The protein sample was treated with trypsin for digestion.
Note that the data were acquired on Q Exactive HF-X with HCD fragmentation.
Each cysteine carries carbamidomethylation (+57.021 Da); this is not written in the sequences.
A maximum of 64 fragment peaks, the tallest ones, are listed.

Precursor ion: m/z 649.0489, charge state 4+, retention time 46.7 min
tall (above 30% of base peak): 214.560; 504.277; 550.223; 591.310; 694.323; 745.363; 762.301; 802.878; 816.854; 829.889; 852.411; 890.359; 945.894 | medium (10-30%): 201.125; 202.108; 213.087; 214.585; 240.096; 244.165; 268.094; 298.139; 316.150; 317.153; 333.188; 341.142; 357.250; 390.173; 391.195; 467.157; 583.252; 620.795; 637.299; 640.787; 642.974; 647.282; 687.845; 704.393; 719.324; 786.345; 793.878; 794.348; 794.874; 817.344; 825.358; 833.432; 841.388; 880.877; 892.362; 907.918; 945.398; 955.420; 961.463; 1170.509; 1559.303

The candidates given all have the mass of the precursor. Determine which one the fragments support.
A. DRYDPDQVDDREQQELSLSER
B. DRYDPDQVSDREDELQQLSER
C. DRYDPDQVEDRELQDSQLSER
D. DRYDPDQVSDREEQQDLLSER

A; DRYDPDQVDDREQQELSLSER. Matched fragment ions of the b and y series: 16 for A, 8 for B, 8 for C and 8 for D.

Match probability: 0.99
Explained peaks:
391.195 → y3
504.277 → y4
591.310 → y5
704.393 → y6
833.432 → y7
687.845 → y11++
745.363 → y12++
802.878 → y13++
852.411 → y14++
550.223 → b4
647.282 → b5
762.301 → b6
890.359 → b7
816.854 → b13++
880.877 → b14++
945.398 → b15++
793.878 → y13-H2O++
907.918 → y15-NH3++
201.125 → internal-LS
213.087 → internal-DP
945.894 → b15++ isotope